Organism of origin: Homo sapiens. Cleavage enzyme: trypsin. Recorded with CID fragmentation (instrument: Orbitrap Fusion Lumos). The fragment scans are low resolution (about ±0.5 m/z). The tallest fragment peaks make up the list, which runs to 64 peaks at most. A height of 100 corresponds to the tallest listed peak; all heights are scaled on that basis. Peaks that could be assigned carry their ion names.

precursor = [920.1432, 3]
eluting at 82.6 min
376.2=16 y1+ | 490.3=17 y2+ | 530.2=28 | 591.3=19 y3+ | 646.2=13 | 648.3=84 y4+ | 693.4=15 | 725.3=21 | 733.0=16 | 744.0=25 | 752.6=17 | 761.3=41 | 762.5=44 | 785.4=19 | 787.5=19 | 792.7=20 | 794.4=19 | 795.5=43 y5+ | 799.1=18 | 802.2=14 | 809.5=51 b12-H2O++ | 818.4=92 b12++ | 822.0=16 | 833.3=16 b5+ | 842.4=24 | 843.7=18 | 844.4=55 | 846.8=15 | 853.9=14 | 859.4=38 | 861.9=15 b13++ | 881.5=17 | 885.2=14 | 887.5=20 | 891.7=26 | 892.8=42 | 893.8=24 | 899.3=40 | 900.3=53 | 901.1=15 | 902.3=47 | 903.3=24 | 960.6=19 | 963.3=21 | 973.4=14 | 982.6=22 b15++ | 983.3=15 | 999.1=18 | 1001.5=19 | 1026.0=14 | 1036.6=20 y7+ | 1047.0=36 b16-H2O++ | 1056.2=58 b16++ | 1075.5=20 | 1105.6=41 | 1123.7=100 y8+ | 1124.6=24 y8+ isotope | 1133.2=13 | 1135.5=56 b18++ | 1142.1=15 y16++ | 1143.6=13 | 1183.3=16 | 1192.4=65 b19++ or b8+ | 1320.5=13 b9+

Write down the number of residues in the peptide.
Its length is 20 residues.

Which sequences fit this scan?
MQTDK(+229.16)PFDQTTISLQM(+15.99)GTNK(+229.16), high, 99%

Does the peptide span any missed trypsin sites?
None present.